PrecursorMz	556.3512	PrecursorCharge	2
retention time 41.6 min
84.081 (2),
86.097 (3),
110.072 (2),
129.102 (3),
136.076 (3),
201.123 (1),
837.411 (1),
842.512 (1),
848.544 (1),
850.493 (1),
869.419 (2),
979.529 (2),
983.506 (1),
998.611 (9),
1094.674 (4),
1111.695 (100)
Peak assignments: 842.512 y7, 998.611 y8 +R, 201.123 y2-H2O, 1111.695 prec, 84.081 Imm-K-NH3, 86.097 Imm-L/I
Leading candidate: IRKERPISL
P(correct): 0.90
Competing matches: none in contention
Theoretical neutral mass: 1110.6873 Da
Precursor mass error: +0.5 ppm
Matched intensity: 85%
Cleavages seen: 2 of 8
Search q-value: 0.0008
Protein match: C-Jun-amino-terminal kinase-interacting protein 4 (SPAG9, O60271)
Residues: 196-204
Observed mass: 1110.688 Da
Stretches of unproven order: K3-L9

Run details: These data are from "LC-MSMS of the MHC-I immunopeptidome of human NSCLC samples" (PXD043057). The sample under study is from Homo sapiens. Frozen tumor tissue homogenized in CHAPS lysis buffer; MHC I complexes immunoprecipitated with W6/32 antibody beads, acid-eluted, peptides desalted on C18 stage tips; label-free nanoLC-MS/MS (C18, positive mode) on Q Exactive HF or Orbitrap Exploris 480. Sample details: material: lung tumor tissue; clinical group: non-small cell lung carcinoma; extract: MHC class I immunoprecipitation (W6/32), eluted peptides. The experiment did not involve protease digestion of the sample.